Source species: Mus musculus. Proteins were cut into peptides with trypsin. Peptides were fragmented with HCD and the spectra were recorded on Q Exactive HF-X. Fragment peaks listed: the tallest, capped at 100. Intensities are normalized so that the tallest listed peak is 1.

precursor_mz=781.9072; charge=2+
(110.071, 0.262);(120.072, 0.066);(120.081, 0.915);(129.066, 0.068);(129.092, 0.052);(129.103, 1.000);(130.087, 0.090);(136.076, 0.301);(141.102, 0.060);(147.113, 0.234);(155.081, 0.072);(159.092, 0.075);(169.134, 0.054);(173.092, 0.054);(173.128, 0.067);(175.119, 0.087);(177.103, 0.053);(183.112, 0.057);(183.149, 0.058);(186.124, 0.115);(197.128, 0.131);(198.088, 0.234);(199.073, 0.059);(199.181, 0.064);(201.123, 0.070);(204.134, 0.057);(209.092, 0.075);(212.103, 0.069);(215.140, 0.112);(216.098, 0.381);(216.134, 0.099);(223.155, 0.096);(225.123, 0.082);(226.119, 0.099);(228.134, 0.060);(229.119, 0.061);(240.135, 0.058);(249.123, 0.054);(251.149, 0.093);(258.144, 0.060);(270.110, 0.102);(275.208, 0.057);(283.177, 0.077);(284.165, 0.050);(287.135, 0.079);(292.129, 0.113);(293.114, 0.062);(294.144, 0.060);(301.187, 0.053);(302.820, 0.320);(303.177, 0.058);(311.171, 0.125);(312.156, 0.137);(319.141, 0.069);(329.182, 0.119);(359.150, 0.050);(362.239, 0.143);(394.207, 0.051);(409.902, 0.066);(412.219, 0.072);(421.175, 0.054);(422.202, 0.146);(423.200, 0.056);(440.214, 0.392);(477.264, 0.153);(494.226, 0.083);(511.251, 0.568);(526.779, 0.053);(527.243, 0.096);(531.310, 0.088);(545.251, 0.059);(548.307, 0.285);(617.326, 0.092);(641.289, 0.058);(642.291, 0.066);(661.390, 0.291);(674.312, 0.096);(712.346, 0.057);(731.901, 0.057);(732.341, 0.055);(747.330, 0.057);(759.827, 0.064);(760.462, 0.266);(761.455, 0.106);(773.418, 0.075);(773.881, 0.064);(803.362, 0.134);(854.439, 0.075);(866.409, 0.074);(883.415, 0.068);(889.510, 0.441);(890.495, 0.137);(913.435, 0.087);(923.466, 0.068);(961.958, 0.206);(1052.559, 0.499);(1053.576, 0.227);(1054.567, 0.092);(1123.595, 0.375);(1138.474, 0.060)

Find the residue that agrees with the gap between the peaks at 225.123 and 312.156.
The gap equals 87.033 and corresponds to serine (S), which has a residue mass of 87.032.

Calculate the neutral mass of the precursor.
That works out to 1561.800 Da: (m/z − 1.00728) × 2.

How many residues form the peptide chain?
14 residues.

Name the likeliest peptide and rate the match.
* [-17.0265]-QISQAYEVLADSKK, probability 99%

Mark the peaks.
{"y1-H2O+": 129.10, "y1-NH3+": 130.09, "Y immonium": 136.08, "y1+": 147.11, "a2+": 197.13, "b2+": 225.12, "y2+": 275.21, "a3+": 284.17, "int SQA": 287.14, "b3-H2O+": 294.14, "int ISQ-H2O": 311.17, "b3+": 312.16, "int ISQ": 329.18, "y3+": 362.24, "a4+": 412.22, "b4-H2O+": 422.20, "b4+": 440.21, "y4+": 477.26, "b5-NH3+": 494.23, "b5+": 511.25, "y9++": 526.78, "y5+": 548.31, "y11-H2O++": 617.33, "y6+": 661.39, "b6+": 674.31, "y7+": 760.46, "b7+": 803.36, "y8+": 889.51, "y9+": 1052.56, "y10+": 1123.60}

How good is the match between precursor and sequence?
Theory gives m/z 781.9067; the error is then +0.7 ppm.

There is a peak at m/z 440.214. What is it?
The ion at m/z 440.214 is b4+, corresponding to the first 4 residues (QISQ), charge 1+.